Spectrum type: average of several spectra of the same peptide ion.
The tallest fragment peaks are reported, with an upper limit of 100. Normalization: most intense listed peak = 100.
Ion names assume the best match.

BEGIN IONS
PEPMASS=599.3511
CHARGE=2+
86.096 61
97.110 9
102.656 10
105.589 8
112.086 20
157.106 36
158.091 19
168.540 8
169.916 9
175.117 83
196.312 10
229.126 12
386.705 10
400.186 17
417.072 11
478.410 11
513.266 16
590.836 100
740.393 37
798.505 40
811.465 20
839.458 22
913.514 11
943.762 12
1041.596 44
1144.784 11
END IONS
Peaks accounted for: y_1 +R (175.12); y_7 (798.51); y_8 +D (913.51); y_9 +Q (1041.60); b_3 +RQD (400.19); b_4 +L (513.27); b_6 +LN (740.39); b_7 +V (839.46); y_1-H2O (157.11); y_1-NH3 (158.09); y_2-NH3 (229.13); a_7 (811.47); precursor-NH3++ (590.84); imm. L/I (86.10); imm. R-NH3 (112.09)
Peptide: RQDLLNVLAR, fairly confident, 90%
Modifications: none
Monoisotopic mass: 1196.6990 Da
Explained intensity: 83%
Backbone bonds with an ion: 7 of 9
Residues whose order the peaks leave open: L5-N6, L8-A9

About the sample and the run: Organism of origin: Mus musculus. The data were collected using HCD fragmentation.